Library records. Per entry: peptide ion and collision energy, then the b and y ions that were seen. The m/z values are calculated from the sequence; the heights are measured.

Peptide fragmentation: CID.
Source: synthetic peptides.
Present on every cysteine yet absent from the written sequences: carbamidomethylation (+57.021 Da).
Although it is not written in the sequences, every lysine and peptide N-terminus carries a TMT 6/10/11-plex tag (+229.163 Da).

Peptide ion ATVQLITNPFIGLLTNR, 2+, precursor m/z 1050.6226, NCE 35
• 301.207; 2 = b1
• 402.255; 17 = b2
• 501.323; 23 = b3
• 503.294; 9 = y4
• 515.806; 3 = y9++
• 616.378; 6 = y5
• 629.382; 54 = b4
• 673.399; 34 = y6
• 679.893; 2 = y12++
• 742.466; 62 = b5
• 786.483; 16 = y7
• 800.464; 6 = y14++
• 855.550; 80 = b6
• 900.523; 10 = y16++
• 933.552; 4 = y8
• 956.598; 30 = b7
• 1030.604; 73 = y9
• 1070.641; 51 = b8
• 1144.647; 49 = y10
• 1167.693; 7 = b9
• 1245.695; 100 = y11
• 1314.762; 16 = b10
• 1358.779; 43 = y12
• 1427.846; 11 = b11
• 1471.863; 29 = y13
• 1597.952; 11 = b13
• 1599.922; 29 = y14
• 1698.990; 12 = y15
• 1711.036; 8 = b14
• 1800.038; 4 = y16
• 1812.083; 12 = b15
• 1926.126; 6 = b16

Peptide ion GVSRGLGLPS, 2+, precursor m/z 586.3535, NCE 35
• 203.103; 42 = y2
• 287.192; 7 = b1
• 316.187; 2 = y3
• 343.711; 5 = b5++
• 386.260; 14 = b2
• 400.253; 6 = b6++
• 428.764; 42 = b7++
• 473.292; 4 = b3
• 485.306; 100 = b8++
• 486.292; 6 = y5
• 533.832; 74 = b9++
• 543.314; 85 = y6
• 629.393; 8 = b4
• 686.415; 1 = b5
• 699.415; 2 = y7
• 786.447; 11 = y8
• 799.499; 4 = b6
• 856.520; 10 = b7
• 885.515; 4 = y9
• 969.604; 55 = b8

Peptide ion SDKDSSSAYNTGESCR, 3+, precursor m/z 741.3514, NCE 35
• 317.202; 3 = b1
• 335.150; 3 = y2
• 395.247; 3 = b3++
• 422.182; 13 = y3
• 432.229; 18 = b2
• 452.761; 100 = b4++
• 496.277; 8 = b5++
• 529.222; 1 = y9++
• 539.793; 10 = b6++
• 551.224; 3 = y4
• 572.738; 3 = y10++
• 583.309; 14 = b7++
• 608.246; 15 = y5
• 618.827; 22 = b8++
• 659.770; 2 = y12++
• 700.359; 26 = b9++
• 709.293; 34 = y6
• 717.284; 4 = y13++
• 757.380; 20 = b10++
• 789.487; 2 = b3
• 807.904; 12 = b11++
• 823.336; 14 = y7
• 836.415; 9 = b12++
• 895.912; 39 = y14++
• 900.936; 34 = b13++
• 904.514; 4 = b4
• 944.452; 11 = b14++
• 953.426; 4 = y15++
• 986.400; 12 = y8
• 991.546; 2 = b5
• 1024.468; 21 = b15++
• 1057.437; 7 = y9
• 1144.469; 4 = y10
• 1231.501; 2 = y11
• 1236.647; 1 = b8
• 1318.533; 22 = y12
• 1399.711; 1 = b9
• 1433.560; 2 = y13

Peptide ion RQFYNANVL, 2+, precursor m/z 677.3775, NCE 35
• 386.271; 1 = b1
• 469.756; 5 = b5++
• 505.274; 6 = b6++
• 562.296; 100 = b7++
• 611.830; 44 = b8++
• 661.398; 2 = b3
• 824.462; 2 = b4
• 938.505; 2 = b5
• 1009.542; 4 = b6
• 1123.585; 8 = b7

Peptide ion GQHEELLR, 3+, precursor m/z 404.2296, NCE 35
• 175.119; 23 = y1
• 201.147; 6 = y3++
• 276.658; 70 = b3++
• 287.192; 7 = b1
• 288.203; 13 = y2
• 330.190; 2 = y5++
• 341.180; 100 = b4++
• 415.250; 53 = b2
• 462.243; 23 = b6++
• 462.749; 9 = y7++
• 518.785; 7 = b7++
• 530.330; 79 = y4
• 552.309; 29 = b3
• 659.372; 59 = y5

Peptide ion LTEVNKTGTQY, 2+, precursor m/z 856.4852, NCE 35
• 343.254; 13 = b1
• 444.302; 7 = b2
• 569.257; 1 = y5
• 572.361; 18 = b6++
• 573.345; 31 = b3
• 622.884; 20 = b7++
• 651.395; 15 = b8++
• 672.413; 14 = b4
• 701.919; 35 = b9++
• 765.948; 100 = b10++
• 786.456; 9 = b5
• 926.514; 10 = y6
• 1040.557; 21 = y7
• 1139.626; 21 = y8
• 1143.714; 8 = b6
• 1244.761; 3 = b7
• 1268.668; 9 = y9
• 1301.783; 3 = b8
• 1369.716; 23 = y10
• 1402.831; 2 = b9

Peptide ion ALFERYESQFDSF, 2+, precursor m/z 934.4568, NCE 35
• 301.207; 2 = b1
• 414.291; 2 = b2
• 561.360; 2 = b3
• 569.808; 4 = b7++
• 613.324; 2 = b8++
• 677.354; 9 = b9++
• 690.402; 5 = b4
• 750.888; 9 = b10++
• 808.401; 100 = b11++
• 846.503; 2 = b5
• 851.917; 19 = b12++
• 1009.567; 1 = b6
• 1138.609; 6 = b7
• 1178.511; 5 = y9
• 1225.641; 2 = b8
• 1307.554; 2 = y10
• 1353.700; 4 = b9
• 1454.622; 4 = y11
• 1500.768; 1 = b10
• 1567.706; 3 = y12